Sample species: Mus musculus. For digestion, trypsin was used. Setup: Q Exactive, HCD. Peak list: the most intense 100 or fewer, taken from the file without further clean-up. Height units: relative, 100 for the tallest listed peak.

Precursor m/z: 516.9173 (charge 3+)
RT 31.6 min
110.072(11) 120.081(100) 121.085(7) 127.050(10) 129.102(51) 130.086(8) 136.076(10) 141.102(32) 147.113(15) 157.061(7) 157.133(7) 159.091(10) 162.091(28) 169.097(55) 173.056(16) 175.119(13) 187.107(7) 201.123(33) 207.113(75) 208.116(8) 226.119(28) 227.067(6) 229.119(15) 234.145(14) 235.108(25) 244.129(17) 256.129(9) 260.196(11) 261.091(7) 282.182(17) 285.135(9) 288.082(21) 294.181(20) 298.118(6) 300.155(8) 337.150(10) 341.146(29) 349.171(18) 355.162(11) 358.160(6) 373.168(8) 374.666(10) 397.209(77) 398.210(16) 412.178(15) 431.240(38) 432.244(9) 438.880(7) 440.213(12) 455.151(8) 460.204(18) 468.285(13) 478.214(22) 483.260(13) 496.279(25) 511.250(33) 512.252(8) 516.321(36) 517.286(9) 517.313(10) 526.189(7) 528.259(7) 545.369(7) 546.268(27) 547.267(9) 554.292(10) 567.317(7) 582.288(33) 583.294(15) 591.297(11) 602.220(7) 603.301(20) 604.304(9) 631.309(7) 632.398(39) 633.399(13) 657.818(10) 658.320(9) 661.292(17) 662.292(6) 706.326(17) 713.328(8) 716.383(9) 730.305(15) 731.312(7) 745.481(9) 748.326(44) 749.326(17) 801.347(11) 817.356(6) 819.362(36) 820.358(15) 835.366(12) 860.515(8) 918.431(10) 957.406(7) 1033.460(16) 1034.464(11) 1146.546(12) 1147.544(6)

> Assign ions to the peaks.
y1	147.113
y2	294.181
y3	431.240
y4	546.268
y5	661.292
y6	748.326
y6++	374.666
y7	819.362
y8	918.431
y9	1033.460
y10	1146.546
y12++	657.818
y12+++	438.880
b2	235.108
b6	631.309
y1-H2O	129.102
y1-NH3	130.086
y4-H2O	528.259
y7-H2O	801.347
a2	207.113
internal SPA	256.129
internal PAL	282.182
internal ALD	300.155
internal PALD	397.209
internal SDN(+0.98)H	455.151
internal PALDV	496.279
internal PALDVA	567.317
imm(H)	110.072
imm(F)	120.081
imm(F) 13C	121.085
a2 13C	208.116
internal PALD 13C	398.210
y3 13C	432.244
y4 13C	547.267
y12++ 13C	658.320
y5 13C	662.292
y6 13C	749.326
y7 13C	820.358
y9 13C	1034.464
y10 13C	1147.544

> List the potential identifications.
FSPALDVASDN(+0.98)HFK [0.99]